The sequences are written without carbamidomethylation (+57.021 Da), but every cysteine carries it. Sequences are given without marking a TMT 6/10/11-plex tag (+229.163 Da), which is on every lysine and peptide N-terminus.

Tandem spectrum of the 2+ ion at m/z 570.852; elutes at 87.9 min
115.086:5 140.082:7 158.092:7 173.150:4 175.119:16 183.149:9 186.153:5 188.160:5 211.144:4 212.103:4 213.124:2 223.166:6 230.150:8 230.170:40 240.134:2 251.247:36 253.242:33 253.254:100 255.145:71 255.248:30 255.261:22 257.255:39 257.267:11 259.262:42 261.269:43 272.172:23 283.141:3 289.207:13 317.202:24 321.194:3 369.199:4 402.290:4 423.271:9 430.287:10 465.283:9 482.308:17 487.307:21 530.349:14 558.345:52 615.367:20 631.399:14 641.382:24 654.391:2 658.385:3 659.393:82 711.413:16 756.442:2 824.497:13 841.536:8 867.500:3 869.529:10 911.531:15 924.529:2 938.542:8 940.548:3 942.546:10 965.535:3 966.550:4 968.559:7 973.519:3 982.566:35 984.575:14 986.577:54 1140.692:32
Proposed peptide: SLGATPLPR (almost certain, 99%)
Chemical formula: C48[13C]4H90N13[15N]O14
Calculated mass: 1139.6865 Da
Bond coverage: 8 of 8
From protein: T-complex protein 1 subunit theta (MGAL_10B079740, A0A8B6CDY5)
Neutral mass: 1139.689 Da
Peak annotations: 659.39 b5; 255.15 y2-NH3; 558.35 b4; 230.17 intact tag; 1140.69 precursor; 317.20 b1; 641.38 b5-H2O; 272.17 y2; 487.31 b3; 482.31 y4; 175.12 y1; 711.41 y7; 530.35 a4; 631.40 a5; 824.50 y8; 289.21 a1; 430.29 b2; 869.53 b7; 465.28 y4-NH3; 841.54 a7; 158.09 y1-NH3; 402.29 a2; 654.39 y6; 756.44 b6

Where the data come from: Species sampled: Mytilus galloprovincialis. Sample conditions: material: oocytes; multiplexed conditions: seawater control, DMSO 1.5 M, ethylene glycol 1.5 M, each cryoprotectant with flash freezing or monitored slow freezing; fraction: 6. The protease used was trypsin. Recorded on LTQ Orbitrap Elite.